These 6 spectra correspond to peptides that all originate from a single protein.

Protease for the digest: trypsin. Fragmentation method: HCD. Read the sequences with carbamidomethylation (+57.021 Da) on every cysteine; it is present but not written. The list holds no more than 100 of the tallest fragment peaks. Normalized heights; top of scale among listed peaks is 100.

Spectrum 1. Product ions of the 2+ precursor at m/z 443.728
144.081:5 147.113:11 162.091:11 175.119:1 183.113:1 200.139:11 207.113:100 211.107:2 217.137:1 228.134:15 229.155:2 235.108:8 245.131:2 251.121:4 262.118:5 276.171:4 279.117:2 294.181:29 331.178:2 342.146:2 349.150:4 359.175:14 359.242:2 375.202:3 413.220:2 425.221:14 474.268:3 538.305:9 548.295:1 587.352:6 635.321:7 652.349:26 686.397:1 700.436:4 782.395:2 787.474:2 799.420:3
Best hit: SFNLMFK (secure, 99%)
Fragment annotation:
- 147.113: y1
- 200.139: NL-CO internal
- 207.113: a2
- 217.137: LM-CO internal
- 228.134: NL internal
- 235.108: b2
- 245.131: LM internal
- 251.121: MF-CO internal
- 262.118: FN internal
- 276.171: y2-H2O
- 279.117: MF internal
- 294.181: y2
- 349.150: b3
- 359.175: NLM internal
- 375.202: FNL internal
- 425.221: y3
- 538.305: y4
- 635.321: y5-NH3
- 652.349: y5
- 782.395: y6-NH3
- 799.420: y6

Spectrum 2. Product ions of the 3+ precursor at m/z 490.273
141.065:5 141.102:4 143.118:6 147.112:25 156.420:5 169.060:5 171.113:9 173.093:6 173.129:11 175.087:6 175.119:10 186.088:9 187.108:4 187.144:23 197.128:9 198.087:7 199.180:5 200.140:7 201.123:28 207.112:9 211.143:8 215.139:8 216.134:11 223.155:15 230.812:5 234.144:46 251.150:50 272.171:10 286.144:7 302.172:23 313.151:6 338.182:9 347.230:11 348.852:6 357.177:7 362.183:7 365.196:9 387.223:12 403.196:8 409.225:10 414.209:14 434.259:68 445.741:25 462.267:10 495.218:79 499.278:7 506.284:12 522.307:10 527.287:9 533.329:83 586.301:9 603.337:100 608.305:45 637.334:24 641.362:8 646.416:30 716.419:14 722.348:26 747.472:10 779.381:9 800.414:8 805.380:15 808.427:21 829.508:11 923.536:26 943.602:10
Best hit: HLEDLNTLVSLSK (secure, 99%)
Fragment annotation:
- 147.112: y1
- 173.129: SL-CO internal
- 187.108: VS internal
- 187.144: TL-CO internal
- 197.128: TL-H2O internal
- 201.123: SL internal
- 215.139: TL internal
- 216.134: y2-H2O
- 223.155: a2
- 234.144: y2
- 251.150: b2
- 347.230: y3
- 362.183: b3-H2O
- 387.223: VSLS internal
- 403.196: b7-H2O++
- 434.259: y4
- 495.218: b4
- 533.329: y5
- 608.305: b5
- 646.416: y6
- 722.348: b6
- 747.472: y7
- 805.380: b7-H2O

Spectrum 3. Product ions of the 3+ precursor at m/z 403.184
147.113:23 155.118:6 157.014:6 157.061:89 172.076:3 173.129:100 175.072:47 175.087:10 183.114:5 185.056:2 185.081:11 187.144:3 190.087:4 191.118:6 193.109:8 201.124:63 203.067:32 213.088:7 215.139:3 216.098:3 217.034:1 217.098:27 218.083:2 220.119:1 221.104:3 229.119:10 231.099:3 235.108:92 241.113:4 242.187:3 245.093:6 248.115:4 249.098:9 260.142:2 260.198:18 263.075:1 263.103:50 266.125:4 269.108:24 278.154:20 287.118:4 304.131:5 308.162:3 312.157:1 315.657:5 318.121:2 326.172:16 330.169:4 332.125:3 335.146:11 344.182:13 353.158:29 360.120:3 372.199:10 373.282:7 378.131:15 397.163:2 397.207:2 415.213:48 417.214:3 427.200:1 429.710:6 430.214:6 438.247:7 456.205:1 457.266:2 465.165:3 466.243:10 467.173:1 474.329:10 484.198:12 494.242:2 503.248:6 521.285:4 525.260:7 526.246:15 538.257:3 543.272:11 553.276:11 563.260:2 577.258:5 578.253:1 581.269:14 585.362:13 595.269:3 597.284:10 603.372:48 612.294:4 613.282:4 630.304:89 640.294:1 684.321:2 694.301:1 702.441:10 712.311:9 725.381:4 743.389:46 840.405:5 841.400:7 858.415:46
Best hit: SDFDLSQHMK (secure, 99%)
Fragment annotation:
- 147.113: y1
- 175.072: a2
- 185.056: b2-H2O
- 203.067: b2
- 260.142: y2-H2O
- 278.154: y2
- 315.657: y5++
- 332.125: b3-H2O
- 335.146: SQH-H2O internal
- 353.158: SQH internal
- 372.199: y6++
- 378.131: DFD internal
- 397.163: QHM internal
- 415.213: y3
- 429.710: y7++
- 465.165: b4
- 466.243: LSQH internal
- 484.198: SQHM internal
- 494.242: y8-H2O++
- 503.248: y8++
- 525.260: y4-H2O
- 526.246: y4-NH3
- 543.272: y4
- 612.294: y5-H2O
- 613.282: y5-NH3
- 630.304: y5
- 725.381: y6-H2O
- 743.389: y6
- 840.405: y7-H2O
- 858.415: y7
Probable co-eluting peptide: TVETLLK [z=2] - b2 201.124, y2 260.198, b3 330.169, y3 373.282, y4 474.329, y5 603.372, y6 702.441

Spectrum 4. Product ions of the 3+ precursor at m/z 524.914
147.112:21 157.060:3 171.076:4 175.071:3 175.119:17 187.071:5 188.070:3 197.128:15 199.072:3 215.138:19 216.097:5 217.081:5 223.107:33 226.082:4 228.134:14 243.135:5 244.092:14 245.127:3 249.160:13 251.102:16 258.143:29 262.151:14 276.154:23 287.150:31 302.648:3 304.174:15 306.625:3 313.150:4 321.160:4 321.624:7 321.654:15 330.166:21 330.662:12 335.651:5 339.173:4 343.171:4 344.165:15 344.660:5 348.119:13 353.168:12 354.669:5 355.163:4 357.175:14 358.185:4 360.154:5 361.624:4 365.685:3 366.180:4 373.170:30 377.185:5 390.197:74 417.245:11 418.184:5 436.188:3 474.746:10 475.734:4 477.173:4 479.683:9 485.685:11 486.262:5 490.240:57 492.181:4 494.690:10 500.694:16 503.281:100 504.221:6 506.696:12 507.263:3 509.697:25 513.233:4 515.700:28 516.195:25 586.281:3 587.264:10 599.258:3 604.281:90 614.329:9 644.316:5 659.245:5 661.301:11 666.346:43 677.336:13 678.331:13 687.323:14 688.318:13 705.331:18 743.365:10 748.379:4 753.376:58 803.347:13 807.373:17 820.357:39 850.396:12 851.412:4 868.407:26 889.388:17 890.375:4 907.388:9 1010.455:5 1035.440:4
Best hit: FRADNTDSYINEK (secure, 99%)
Fragment annotation:
- 147.112: y1
- 187.071: AD internal
- 199.072: TD-H2O internal
- 216.097: NT internal
- 217.081: TD internal
- 223.107: SY-CO internal
- 226.082: NE-H2O internal
- 228.134: IN internal
- 243.135: y4-H2O++
- 244.092: NE internal
- 251.102: SY internal
- 258.143: y2-H2O
- 276.154: y2
- 287.150: b2-NH3
- 302.648: b5++
- 304.174: b2
- 343.171: RAD internal
- 344.165: b6-H2O++
- 344.660: b6-NH3++
- 353.168: b6++
- 357.175: INE internal
- 358.185: b3-NH3
- 373.170: y3-NH3
- 390.197: y3
- 486.262: y4-NH3
- 490.240: b4
- 503.281: y4
- 604.281: b5
- 666.346: y5
- 677.336: a6
- 687.323: b6-H2O
- 705.331: b6
- 753.376: y6
- 820.357: b7
- 850.396: y7-H2O
- 868.407: y7
- 889.388: b8-H2O
- 907.388: b8

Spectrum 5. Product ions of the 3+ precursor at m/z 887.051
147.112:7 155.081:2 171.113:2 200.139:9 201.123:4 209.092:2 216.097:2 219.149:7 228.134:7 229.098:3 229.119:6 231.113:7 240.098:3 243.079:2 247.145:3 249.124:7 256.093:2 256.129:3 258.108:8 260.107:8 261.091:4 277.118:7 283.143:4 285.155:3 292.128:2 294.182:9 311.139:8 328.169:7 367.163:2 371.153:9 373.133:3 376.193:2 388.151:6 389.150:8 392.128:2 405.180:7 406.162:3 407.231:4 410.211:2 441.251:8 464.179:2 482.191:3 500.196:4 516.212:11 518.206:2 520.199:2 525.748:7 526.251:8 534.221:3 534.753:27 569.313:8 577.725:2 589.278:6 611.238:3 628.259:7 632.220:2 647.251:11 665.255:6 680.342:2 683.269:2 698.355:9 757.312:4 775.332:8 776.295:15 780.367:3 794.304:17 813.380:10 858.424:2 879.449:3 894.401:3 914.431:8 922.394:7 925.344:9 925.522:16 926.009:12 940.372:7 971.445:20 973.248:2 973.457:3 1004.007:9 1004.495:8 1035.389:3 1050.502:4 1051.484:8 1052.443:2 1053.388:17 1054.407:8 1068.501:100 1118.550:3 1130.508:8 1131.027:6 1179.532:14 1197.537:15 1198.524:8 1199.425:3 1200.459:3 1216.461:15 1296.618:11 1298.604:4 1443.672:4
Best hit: EFEQMEMQYFVEPGTDEQFFK (secure, 99%)
Fragment annotation:
- 147.112: y1
- 155.081: PG internal
- 201.123: VE-CO internal
- 219.149: FV-CO internal
- 229.119: VE internal
- 240.098: EQ-H2O internal
- 243.079: ME-H2O internal
- 247.145: FV internal
- 249.124: a2
- 256.129: PGT internal
- 258.108: EQ internal
- 260.107: QM internal
- 261.091: ME internal
- 277.118: b2
- 283.143: YF-CO internal
- 285.155: y4++
- 292.128: QY internal
- 294.182: y2
- 311.139: YF internal
- 373.133: DEQ internal
- 388.151: b3-H2O
- 389.150: EQM internal
- 392.128: MEM internal
- 405.180: FEQ internal
- 406.162: b3
- 410.211: YFV internal
- 441.251: y3
- 500.196: PGTDE internal
- 516.212: b4-H2O
- 525.748: y9-H2O++
- 526.251: y9-H2O++ isotope
- 534.221: b4
- 534.753: y9++
- 569.313: y4
- 628.259: PGTDEQ internal
- 647.251: b5-H2O
- 665.255: b5
- 680.342: y5-H2O
- 698.355: y5
- 776.295: b6-H2O
- 794.304: b6
- 813.380: y6
- 914.431: y7
- 925.344: b7
- 971.445: y8
- 1035.389: b8-H2O
- 1050.502: y9-H2O
- 1051.484: y9-NH3
- 1053.388: b8
- 1068.501: y9
- 1179.532: y10-H2O
- 1197.537: y10
- 1199.425: b9-NH3
- 1216.461: b9
- 1296.618: y11
- 1443.672: y12

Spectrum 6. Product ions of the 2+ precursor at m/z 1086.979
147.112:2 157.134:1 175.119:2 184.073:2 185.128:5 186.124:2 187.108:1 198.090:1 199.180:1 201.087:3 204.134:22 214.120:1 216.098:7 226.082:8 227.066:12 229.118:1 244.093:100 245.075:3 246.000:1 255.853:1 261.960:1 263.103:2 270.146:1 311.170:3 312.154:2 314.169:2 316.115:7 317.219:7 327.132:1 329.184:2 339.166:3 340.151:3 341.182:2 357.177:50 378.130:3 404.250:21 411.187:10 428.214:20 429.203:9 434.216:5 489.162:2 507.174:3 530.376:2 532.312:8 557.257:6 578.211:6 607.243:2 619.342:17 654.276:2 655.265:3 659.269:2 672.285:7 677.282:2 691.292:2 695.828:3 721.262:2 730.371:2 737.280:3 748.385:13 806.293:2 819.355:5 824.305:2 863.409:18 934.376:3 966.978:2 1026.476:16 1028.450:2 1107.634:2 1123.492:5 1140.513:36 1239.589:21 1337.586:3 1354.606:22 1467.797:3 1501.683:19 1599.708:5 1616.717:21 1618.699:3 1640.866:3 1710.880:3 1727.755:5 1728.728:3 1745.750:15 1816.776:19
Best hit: DQLAEDFDVNYDESQSIGK (secure, 99%)
Fragment annotation:
- 147.112: y1
- 157.134: LA-CO internal
- 185.128: LA internal
- 186.124: y2-H2O
- 187.108: y2-NH3
- 201.087: AE internal
- 204.134: y2
- 214.120: VN internal
- 216.098: a2
- 226.082: b2-H2O
- 227.066: b2-NH3
- 244.093: b2
- 245.075: ED internal
- 263.103: DF internal
- 314.169: LAE internal
- 316.115: AED internal
- 317.219: y3
- 329.184: a3
- 339.166: b3-H2O
- 340.151: b3-NH3
- 357.177: b3
- 378.130: DFD internal
- 404.250: y4
- 411.187: b4-NH3
- 428.214: b4
- 507.174: EDFD internal
- 532.312: y5
- 557.257: b5
- 619.342: y6
- 654.276: b6-H2O
- 655.265: b6-NH3
- 672.285: b6
- 730.371: y7-H2O
- 748.385: y7
- 819.355: b7
- 863.409: y8
- 934.376: b8
- 1026.476: y9
- 1123.492: y10-NH3
- 1140.513: y10
- 1239.589: y11
- 1337.586: y12-NH3
- 1354.606: y12
- 1501.683: y13
- 1616.717: y14
- 1727.755: y15-H2O
- 1728.728: y15-NH3
- 1745.750: y15
- 1816.776: y16

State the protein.
Glycine--tRNA ligase (glyQS, Q6MNT9, Bdellovibrio bacteriovorus).

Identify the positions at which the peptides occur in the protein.
HLEDLNTLVSLSK (5-17), FRADNTDSYINEK (100-112), SFNLMFK (127-133), EFEQMEMQYFVEPGTDEQFFK (197-217), SDFDLSQHMK (273-282), DQLAEDFDVNYDESQSIGK (371-389).

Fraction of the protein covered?
Covered residues: 83/446 (19%).